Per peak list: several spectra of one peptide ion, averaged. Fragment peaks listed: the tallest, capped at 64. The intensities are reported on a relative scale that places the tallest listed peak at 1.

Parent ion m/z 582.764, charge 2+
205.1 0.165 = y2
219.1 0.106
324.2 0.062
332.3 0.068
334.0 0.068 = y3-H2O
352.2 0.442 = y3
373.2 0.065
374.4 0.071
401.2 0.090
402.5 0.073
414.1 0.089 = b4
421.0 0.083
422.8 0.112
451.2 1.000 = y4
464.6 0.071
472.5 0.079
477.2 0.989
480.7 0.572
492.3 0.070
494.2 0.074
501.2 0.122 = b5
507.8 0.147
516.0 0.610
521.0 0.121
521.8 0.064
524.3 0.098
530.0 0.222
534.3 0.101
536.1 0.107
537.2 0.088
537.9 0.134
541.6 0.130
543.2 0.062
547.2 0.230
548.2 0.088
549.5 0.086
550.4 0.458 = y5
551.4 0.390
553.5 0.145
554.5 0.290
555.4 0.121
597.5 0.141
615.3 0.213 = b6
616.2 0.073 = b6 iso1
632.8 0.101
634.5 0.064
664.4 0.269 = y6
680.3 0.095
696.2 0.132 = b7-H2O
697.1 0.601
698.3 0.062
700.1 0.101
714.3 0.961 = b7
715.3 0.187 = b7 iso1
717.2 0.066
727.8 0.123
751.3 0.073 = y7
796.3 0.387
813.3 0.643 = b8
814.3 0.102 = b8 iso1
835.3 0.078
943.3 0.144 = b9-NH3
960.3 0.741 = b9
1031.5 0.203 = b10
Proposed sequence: LADNSNVVM(ox)AD
Chance of being right: 99%
Modified residues: oxidation on M9
Calculated monoisotopic mass: 1163.5129 Da
Share of listed intensity explained: 44%
Protein match: Zinc finger protein bud20 (bud20, Q9P370)
Stretches of unproven order: L1-N4

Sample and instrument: The sample was sourced from Schizosaccharomyces pombe. The method of fragmentation was CID. Fragments were measured at unit resolution, so match them within 0.5 m/z.